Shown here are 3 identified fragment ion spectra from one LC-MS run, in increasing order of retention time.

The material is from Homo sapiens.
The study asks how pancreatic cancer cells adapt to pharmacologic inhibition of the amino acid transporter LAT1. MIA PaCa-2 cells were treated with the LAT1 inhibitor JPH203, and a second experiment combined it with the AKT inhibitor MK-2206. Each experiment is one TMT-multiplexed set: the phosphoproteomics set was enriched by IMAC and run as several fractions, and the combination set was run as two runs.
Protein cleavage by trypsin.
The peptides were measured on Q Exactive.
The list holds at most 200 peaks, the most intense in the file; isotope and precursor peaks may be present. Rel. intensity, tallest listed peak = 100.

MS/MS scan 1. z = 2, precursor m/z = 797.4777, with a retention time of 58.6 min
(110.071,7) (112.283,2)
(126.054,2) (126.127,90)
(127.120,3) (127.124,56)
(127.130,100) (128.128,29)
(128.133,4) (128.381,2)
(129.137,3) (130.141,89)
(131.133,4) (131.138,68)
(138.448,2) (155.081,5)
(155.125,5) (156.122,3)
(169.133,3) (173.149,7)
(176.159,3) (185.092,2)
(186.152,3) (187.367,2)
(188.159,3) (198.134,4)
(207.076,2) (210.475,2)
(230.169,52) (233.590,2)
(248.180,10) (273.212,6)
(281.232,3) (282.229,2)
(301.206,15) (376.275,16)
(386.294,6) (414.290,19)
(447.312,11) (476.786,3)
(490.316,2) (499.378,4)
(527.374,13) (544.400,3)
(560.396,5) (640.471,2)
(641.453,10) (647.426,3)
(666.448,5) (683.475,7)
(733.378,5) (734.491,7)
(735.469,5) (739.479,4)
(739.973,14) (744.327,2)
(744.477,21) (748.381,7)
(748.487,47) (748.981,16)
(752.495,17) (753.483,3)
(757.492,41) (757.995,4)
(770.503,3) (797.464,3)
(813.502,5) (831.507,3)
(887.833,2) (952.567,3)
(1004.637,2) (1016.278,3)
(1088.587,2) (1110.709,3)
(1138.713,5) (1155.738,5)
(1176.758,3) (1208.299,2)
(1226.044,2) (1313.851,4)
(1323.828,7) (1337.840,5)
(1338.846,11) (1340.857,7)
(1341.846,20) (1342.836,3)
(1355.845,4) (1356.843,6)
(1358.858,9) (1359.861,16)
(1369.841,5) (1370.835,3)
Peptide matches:
1) (+229.16)-ALIRS(+79.97)PSLAK(+229.16) (0.95)
Theoretical neutral mass: 1592.9421 Da; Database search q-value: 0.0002; Protein match: Low density lipoprotein receptor adapter protein 1 (LDLRAP1, Q5SW96); Observed mass: 1592.941 Da
Annotation:
| m/z | ion |
|---|---|
| 126.127 | reporter ion |
| 127.120 | reporter ion |
| 127.124 | reporter ion |
| 127.130 | reporter ion |
| 128.128 | reporter ion |
| 128.133 | reporter ion |
| 129.137 | reporter ion |
| 130.141 | reporter ion |
| 131.133 | reporter ion |
| 131.138 | reporter ion |
| 230.169 | tag ion |
| 273.212 | a1 |
| 301.206 | b1 |
| 376.275 | y1 |
| 386.294 | a2 |
| 414.290 | b2 |
| 447.312 | y2 |
| 499.378 | a3 |
| 527.374 | b3 |
| 560.396 | y3 |
| 647.426 | y4 |
| 666.448 | b4-NH3 |
| 683.475 | b4 |
| 744.477 | y5 |
| 748.487 | precursor-H3PO4 2+ |
| 752.495 | b5-H3PO4 |
| 813.502 | y6-H3PO4 |

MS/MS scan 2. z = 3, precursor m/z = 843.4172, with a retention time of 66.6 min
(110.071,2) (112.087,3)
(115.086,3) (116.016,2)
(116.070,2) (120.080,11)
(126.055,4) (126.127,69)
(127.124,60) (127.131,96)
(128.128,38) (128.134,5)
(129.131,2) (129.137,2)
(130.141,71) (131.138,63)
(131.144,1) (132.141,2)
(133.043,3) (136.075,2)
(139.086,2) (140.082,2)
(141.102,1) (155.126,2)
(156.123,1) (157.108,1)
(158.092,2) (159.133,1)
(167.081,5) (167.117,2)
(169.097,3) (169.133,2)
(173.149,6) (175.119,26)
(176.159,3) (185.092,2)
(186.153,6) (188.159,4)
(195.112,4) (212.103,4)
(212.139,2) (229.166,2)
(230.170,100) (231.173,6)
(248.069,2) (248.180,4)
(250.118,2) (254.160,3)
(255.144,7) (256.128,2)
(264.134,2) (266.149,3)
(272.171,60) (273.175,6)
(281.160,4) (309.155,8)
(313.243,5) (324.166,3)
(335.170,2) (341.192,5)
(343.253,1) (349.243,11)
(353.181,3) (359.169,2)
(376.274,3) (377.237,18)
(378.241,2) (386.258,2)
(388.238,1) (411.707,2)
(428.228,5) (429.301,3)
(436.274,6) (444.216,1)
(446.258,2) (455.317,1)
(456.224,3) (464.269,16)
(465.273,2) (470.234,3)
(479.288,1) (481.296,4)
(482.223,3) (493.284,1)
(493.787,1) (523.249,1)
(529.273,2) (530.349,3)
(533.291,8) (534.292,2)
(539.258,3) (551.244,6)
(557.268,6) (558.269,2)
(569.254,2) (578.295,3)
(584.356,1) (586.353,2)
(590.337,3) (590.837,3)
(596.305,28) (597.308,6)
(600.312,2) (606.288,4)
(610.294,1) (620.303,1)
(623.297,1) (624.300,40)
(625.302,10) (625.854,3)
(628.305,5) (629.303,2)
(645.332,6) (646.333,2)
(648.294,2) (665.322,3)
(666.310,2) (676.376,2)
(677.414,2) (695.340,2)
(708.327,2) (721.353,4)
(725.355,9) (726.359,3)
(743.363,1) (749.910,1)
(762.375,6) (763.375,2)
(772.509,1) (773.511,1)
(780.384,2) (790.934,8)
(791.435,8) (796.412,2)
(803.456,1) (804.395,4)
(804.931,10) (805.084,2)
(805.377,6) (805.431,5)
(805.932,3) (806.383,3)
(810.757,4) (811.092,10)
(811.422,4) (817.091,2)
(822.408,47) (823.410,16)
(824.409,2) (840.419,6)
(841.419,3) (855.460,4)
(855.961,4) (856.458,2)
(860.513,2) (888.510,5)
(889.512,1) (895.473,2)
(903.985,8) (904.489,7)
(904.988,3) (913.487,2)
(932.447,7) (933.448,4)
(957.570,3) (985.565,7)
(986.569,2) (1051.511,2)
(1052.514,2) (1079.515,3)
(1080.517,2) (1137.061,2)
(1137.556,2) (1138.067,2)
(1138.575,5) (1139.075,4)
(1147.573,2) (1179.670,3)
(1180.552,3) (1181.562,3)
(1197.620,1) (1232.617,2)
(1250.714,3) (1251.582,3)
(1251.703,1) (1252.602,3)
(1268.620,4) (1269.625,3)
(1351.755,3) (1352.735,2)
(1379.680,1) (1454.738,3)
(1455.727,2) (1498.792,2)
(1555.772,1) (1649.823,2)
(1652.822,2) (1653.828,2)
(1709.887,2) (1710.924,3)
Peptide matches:
1) (+229.16)-FSC(+57.02)PPNFTAK(+229.16)PPASES(+79.97)PR (0.98)
Theoretical neutral mass: 2527.2336 Da; Protein match: DNA-directed RNA polymerase I subunit RPA34 (POLR1G, O15446); Observed mass: 2527.230 Da
Annotation:
| m/z | ion |
|---|---|
| 112.087 | immonium R-NH3 |
| 120.080 | immonium F |
| 126.127 | reporter ion |
| 127.124 | reporter ion |
| 127.131 | reporter ion |
| 128.128 | reporter ion |
| 128.134 | reporter ion |
| 129.131 | reporter ion |
| 129.137 | reporter ion |
| 130.141 | reporter ion |
| 131.138 | reporter ion |
| 131.144 | reporter ion |
| 132.141 | reporter ion isotope |
| 133.043 | immonium C(cam) |
| 141.102 | internal PA-CO |
| 157.108 | y1-H2O |
| 158.092 | y1-NH3 |
| 167.117 | internal PP-CO |
| 169.097 | internal PA |
| 175.119 | y1 |
| 195.112 | internal PP |
| 212.103 | internal PN |
| 230.170 | tag ion |
| 231.173 | tag ion isotope |
| 248.069 | internal SC(+57.02) |
| 254.160 | y2-H2O |
| 255.144 | y2-NH3 |
| 256.128 | internal PAS |
| 266.149 | internal PPA |
| 272.171 | y2 |
| 273.175 | y2 isotope |
| 309.155 | internal PPN |
| 341.192 | y3-H3PO4 |
| 349.243 | a1 |
| 353.181 | internal PPAS |
| 359.169 | internal PNF |
| 377.237 | b1 |
| 378.241 | b1 isotope |
| 411.707 | y8-H3PO4 2+ |
| 429.301 | internal AK(+229.16) |
| 436.274 | a2 |
| 446.258 | b2-H2O |
| 455.317 | internal K(+229.16)P |
| 456.224 | internal PPNF |
| 464.269 | b2 |
| 465.273 | b2 isotope |
| 470.234 | y4-H3PO4 |
| 482.223 | internal PPASE |
| 530.349 | internal TAK(+229.16) |
| 557.268 | y5-H3PO4 |
| 558.269 | y5-H3PO4 isotope |
| 590.337 | y9-H3PO4 2+ |
| 590.837 | y9-H3PO4 2+ isotope |
| 596.305 | a3 |
| 597.308 | a3 isotope |
| 606.288 | b3-H2O |
| 624.300 | b3 |
| 625.302 | b3 isotope |
| 625.854 | y10-H3PO4 2+ |
| 628.305 | y6-H3PO4 |
| 629.303 | y6-H3PO4 isotope |
| 676.376 | y11-H3PO4 2+ |
| 677.414 | internal FTAK(+229.16) |
| 721.353 | b4 |
| 749.910 | y12-H3PO4 2+ |
| 796.412 | b10-NH3 2+ |
| 804.931 | b10 2+ |
| 805.431 | b10 2+ isotope |
| 805.932 | b10 2+ 2nd isotope |
| 810.757 | precursor-H3PO4 3+ |
| 811.092 | precursor-H3PO4 3+ isotope |
| 811.422 | precursor-H3PO4 3+ 2nd isotope |
| 822.408 | y8-H3PO4 |
| 823.410 | y8-H3PO4 isotope |
| 824.409 | y8-H3PO4 2nd isotope |
| 855.460 | y14-H3PO4 2+ |
| 855.961 | y14-H3PO4 2+ isotope |
| 856.458 | y14-H3PO4 2+ 2nd isotope |
| 888.510 | internal PNFTAK(+229.16) |
| 889.512 | internal PNFTAK(+229.16) isotope |
| 903.985 | y15-H3PO4 2+ |
| 904.489 | y15-H3PO4 2+ isotope |
| 904.988 | y15-H3PO4 2+ 2nd isotope |
| 932.447 | b6 |
| 933.448 | b6 isotope |
| 1079.515 | b7 |
| 1080.517 | b7 isotope |
| 1179.670 | y9-H3PO4 |
| 1180.552 | b8 |
| 1181.562 | b8 isotope |
| 1351.755 | y11-H3PO4 |

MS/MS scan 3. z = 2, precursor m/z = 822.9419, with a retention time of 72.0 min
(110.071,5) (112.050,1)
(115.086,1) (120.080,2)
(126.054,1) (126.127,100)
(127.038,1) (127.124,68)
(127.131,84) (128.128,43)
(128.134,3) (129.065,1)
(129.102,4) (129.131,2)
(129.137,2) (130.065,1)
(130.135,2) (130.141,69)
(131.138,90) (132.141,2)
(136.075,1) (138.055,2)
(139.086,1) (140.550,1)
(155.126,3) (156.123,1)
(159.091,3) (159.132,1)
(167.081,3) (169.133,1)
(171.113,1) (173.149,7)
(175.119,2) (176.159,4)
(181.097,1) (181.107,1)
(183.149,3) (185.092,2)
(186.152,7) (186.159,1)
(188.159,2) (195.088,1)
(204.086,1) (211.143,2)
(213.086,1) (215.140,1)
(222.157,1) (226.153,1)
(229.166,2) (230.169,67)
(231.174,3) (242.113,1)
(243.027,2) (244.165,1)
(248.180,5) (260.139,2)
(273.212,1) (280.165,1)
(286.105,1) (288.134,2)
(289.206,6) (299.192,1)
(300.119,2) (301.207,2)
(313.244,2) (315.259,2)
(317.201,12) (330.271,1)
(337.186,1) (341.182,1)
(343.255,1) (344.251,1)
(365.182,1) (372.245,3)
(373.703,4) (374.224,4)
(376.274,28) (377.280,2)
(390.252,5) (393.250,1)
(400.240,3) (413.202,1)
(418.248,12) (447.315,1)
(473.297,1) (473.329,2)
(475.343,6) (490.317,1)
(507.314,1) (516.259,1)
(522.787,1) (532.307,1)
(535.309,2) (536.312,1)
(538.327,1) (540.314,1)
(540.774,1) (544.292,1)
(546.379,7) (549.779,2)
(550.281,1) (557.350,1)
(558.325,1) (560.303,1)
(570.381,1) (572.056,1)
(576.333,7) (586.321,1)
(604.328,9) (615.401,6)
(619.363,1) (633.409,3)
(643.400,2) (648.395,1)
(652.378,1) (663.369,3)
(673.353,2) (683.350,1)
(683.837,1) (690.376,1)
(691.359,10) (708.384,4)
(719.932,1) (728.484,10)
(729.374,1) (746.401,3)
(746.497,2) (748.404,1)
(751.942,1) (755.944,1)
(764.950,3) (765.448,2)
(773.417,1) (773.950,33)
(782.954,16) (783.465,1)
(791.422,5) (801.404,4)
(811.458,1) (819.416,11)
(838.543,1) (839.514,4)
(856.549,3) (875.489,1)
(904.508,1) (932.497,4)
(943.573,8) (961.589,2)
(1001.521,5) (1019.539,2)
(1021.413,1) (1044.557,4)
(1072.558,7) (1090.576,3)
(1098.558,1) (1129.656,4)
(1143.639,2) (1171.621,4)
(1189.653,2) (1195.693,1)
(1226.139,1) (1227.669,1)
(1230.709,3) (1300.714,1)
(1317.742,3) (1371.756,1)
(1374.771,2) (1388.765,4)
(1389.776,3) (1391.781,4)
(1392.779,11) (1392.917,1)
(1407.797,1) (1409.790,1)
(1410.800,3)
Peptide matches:
1) (+229.16)-STWSQLS(+79.97)AVK(+229.16) (0.99)
Theoretical neutral mass: 1643.8690 Da; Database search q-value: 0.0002; Protein match: Rho guanine nucleotide exchange factor 26 (ARHGEF26, Q96DR7); Observed mass: 1643.869 Da
Annotation:
| m/z | ion |
|---|---|
| 126.127 | reporter ion |
| 127.124 | reporter ion |
| 127.131 | reporter ion |
| 128.128 | reporter ion |
| 128.134 | reporter ion |
| 129.131 | reporter ion |
| 129.137 | reporter ion |
| 130.135 | reporter ion |
| 130.141 | reporter ion |
| 131.138 | reporter ion |
| 132.141 | reporter ion isotope |
| 159.091 | immonium W |
| 171.113 | internal AV |
| 230.169 | tag ion |
| 231.174 | tag ion isotope |
| 260.139 | internal TW-CO |
| 288.134 | internal TW |
| 289.206 | a1 |
| 317.201 | b1 |
| 376.274 | y1 |
| 377.280 | y1 isotope |
| 390.252 | a2 |
| 400.240 | b2-H2O |
| 418.248 | b2 |
| 475.343 | y2 |
| 546.379 | y3 |
| 576.333 | a3 |
| 586.321 | b3-H2O |
| 604.328 | b3 |
| 615.401 | y4-H3PO4 |
| 663.369 | a4 |
| 673.353 | b4-H2O |
| 691.359 | b4 |
| 728.484 | y5-H3PO4 |
| 773.950 | precursor-H3PO4 2+ |
| 791.422 | a5 |
| 801.404 | b5-H2O |
| 819.416 | b5 |
| 856.549 | y6-H3PO4 |
| 904.508 | a6 |
| 932.497 | b6 |
| 943.573 | y7-H3PO4 |
| 1001.521 | b7-H3PO4 |
| 1072.558 | b8-H3PO4 |
| 1129.656 | y8-H3PO4 |
| 1171.621 | b9-H3PO4 |
| 1230.709 | y9-H3PO4 |